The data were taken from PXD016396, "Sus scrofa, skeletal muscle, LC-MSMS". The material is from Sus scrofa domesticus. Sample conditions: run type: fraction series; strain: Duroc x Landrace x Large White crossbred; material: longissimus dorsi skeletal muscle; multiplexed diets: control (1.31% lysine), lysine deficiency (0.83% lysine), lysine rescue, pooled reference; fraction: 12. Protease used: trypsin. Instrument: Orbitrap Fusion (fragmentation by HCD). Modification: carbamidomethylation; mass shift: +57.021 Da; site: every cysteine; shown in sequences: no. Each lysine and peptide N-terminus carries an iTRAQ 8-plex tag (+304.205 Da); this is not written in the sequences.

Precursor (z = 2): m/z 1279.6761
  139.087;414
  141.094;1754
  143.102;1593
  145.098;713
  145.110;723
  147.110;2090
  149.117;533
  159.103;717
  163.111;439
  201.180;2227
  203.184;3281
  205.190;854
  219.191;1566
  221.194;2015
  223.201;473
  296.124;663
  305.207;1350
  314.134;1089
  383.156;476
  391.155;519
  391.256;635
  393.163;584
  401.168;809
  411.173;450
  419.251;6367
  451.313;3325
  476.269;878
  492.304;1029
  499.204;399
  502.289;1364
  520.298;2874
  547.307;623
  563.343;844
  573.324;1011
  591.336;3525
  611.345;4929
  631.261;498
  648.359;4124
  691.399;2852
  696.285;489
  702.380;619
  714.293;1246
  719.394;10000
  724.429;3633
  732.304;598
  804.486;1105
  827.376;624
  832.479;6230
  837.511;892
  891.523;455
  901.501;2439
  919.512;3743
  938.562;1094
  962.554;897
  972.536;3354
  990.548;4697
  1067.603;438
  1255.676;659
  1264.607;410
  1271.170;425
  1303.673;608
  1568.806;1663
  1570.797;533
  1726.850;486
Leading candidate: NTAGAISAPSESTETIICK (0.99)
Mods: only the fixed ones
Calculated mass: 2557.3519 Da
Mass error: -5.6 ppm
Intensity explained: 71%
Backbone bonds with an ion: 15 of 18
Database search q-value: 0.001
Measured neutral mass: 2557.338 Da
Residues the ladder does not order: P9-E11, S12-T13
What each peak is:
- 719.394: b5
- 419.251: b1
- 832.479: b6
- 611.345: y2
- 990.548: b8
- 648.359: b4
- 919.512: b7
- 724.429: y3
- 591.336: b3
- 972.536: b8-H2O
- 451.313: y1
- 520.298: b2
- 691.399: a5
- 901.501: b7-H2O
- 1568.806: y11
- 502.289: b2-H2O
- 804.486: a6
- 938.562: y5
- 314.134: PSE internal
- 492.304: a2
- 573.324: b3-H2O
- 962.554: a8
- 837.511: y4
- 563.343: a3
- 296.124: PSE-H2O internal
- 1255.676: y8
- 391.256: a1
- 1303.673: b11
- 1067.603: y6
- 1271.170: p-NH3 2+